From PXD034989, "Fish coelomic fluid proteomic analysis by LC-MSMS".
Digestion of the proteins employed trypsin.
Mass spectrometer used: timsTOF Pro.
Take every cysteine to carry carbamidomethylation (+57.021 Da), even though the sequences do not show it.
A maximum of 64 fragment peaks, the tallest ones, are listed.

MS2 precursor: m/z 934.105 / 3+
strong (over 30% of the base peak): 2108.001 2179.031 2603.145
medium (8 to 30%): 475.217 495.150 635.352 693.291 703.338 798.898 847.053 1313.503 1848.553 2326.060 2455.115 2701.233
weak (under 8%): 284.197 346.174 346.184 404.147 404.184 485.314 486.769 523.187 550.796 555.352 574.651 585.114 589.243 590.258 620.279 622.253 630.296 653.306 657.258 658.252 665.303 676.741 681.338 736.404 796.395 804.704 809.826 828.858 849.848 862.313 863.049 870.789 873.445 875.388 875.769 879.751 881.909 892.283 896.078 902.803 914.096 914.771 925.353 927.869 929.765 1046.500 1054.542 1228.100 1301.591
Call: VVM(ox)EM(ox)APEGTQYASSSQVHTPLSYR [0.99]
Calculated monoisotopic mass: 2799.2844 Da; Intensity explained: 50%; Observed mass: 2799.293 Da
Marked peaks: b3 at 346.18 | b4 at 475.22 | y8++ at 486.77 | int(VM(ox)EM(ox)) at 523.19 | y9++ at 550.80 | b5 at 622.25 | y5 at 635.35 | a6 at 665.30 | y12++ at 681.34 | b6 at 693.29 | y6 at 736.40 | y7 at 873.45 | y23++ at 1301.59 | y19 at 2108.00 | y20 at 2179.03 | y21 at 2326.06 | y22 at 2455.12 | y24 at 2701.23